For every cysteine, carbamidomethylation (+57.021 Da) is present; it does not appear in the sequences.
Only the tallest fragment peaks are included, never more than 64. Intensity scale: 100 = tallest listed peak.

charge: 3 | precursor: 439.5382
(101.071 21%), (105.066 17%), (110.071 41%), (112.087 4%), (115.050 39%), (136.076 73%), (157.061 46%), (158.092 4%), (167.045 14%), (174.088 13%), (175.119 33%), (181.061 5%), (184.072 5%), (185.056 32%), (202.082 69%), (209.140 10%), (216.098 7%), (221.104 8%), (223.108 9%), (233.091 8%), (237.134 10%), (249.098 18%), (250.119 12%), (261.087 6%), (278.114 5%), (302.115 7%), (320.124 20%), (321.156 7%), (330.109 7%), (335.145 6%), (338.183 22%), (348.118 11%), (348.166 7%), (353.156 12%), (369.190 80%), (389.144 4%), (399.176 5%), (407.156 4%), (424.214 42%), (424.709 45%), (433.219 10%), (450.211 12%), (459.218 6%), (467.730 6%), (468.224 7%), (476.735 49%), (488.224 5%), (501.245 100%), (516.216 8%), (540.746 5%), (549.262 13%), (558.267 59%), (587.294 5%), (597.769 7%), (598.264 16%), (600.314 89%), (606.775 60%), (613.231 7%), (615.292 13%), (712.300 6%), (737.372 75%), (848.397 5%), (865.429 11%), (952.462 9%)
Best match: SNYSQHVYYR [99%]
Precursor error: -1.3 ppm
Order not shown by the fragments: none
Fragment ions:
(101.071 21%) (immonium Q), (105.066 17%) (none), (110.071 41%) (immonium H), (112.087 4%) (immonium R-NH3), (115.050 39%) (none), (136.076 73%) (immonium Y), (157.061 46%) (none), (158.092 4%) (y1-NH3), (167.045 14%) (none), (174.088 13%) (a2), (175.119 33%) (y1), (181.061 5%) (none), (184.072 5%) (b2-H2O), (185.056 32%) (b2-NH3), (202.082 69%) (b2), (209.140 10%) (internal HV-CO), (216.098 7%) (internal SQ), (221.104 8%) (none), (223.108 9%) (none), (233.091 8%) (none), (237.134 10%) (internal HV), (249.098 18%) (none), (250.119 12%) (internal NY-CO), (261.087 6%) (none), (278.114 5%) (internal NY), (302.115 7%) (none), (320.124 20%) (none), (321.156 7%) (y2-NH3), (330.109 7%) (none), (335.145 6%) (internal SQH-H2O), (338.183 22%) (y2), (348.118 11%) (b3-NH3), (348.166 7%) (none), (353.156 12%) (internal SQH), (369.190 80%) (y5^2), (389.144 4%) (none), (399.176 5%) (none), (407.156 4%) (none), (424.214 42%) (none), (424.709 45%) (y6-NH3^2), (433.219 10%) (y6^2), (450.211 12%) (none), (459.218 6%) (none), (467.730 6%) (y7-H2O^2), (468.224 7%) (y7-NH3^2), (476.735 49%) (y7^2), (488.224 5%) (none), (501.245 100%) (y3), (516.216 8%) (none), (540.746 5%) (none), (549.262 13%) (y8-H2O^2), (558.267 59%) (y8^2), (587.294 5%) (none), (597.769 7%) (none), (598.264 16%) (none), (600.314 89%) (y4), (606.775 60%) (y9-NH3^2), (613.231 7%) (none), (615.292 13%) (y9^2), (712.300 6%) (none), (737.372 75%) (y5), (848.397 5%) (y6-NH3), (865.429 11%) (y6), (952.462 9%) (y7)

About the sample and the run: Organism(s): Homo sapiens. The protein sample was treated with trypsin for digestion. Fragmentation was done with HCD.